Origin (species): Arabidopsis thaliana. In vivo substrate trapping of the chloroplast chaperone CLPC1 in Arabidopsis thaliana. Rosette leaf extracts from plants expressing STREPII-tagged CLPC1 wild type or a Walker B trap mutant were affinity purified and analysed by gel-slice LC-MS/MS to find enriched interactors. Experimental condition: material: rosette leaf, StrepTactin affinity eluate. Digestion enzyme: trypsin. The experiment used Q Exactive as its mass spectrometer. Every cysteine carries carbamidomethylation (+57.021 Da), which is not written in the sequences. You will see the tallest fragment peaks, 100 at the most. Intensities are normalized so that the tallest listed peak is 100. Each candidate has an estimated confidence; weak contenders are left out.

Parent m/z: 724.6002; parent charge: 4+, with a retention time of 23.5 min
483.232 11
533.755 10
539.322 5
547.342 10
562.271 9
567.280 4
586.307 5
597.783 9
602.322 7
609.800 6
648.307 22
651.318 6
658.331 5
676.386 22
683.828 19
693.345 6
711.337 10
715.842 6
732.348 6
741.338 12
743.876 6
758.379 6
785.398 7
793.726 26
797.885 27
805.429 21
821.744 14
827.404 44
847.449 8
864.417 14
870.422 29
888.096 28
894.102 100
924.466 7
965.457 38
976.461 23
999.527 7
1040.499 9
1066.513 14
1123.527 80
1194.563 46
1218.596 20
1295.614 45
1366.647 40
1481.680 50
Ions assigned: y4+ = 547.342 | y5+ +E = 676.386 | y6+ +E = 805.429 | y7+ +C = 965.457 | y7++ = 483.232 | y8+ +T = 1066.513 | y8++ = 533.755 | y9+ +G = 1123.527 | y9++ = 562.271 | y10+ +A = 1194.563 | y10++ = 597.783 | y11+ +T = 1295.614 | y11++ = 648.307 | y12+ +A = 1366.647 | y12++ = 683.828 | y13+ +N(+0.98) = 1481.680 | y13++ = 741.338 | y14++ +L = 797.885 | y17++ +GHY = 976.461 | y18++ +K = 1040.499 | y21+++ +GEI = 793.726 | y22+++ +T = 827.404 | y23+++ +E = 870.422 | y24+++ +A = 894.102 | b12++ = 651.318 | y13-H2O++ = 732.348
Suggested sequence: SQAETGEIKGHYLN(+0.98)ATAGTCEEMIKR (confidence 50%); else SQAETGEIKGHYLN(+0.98)ATAGTCEEMLKR (confidence 50%)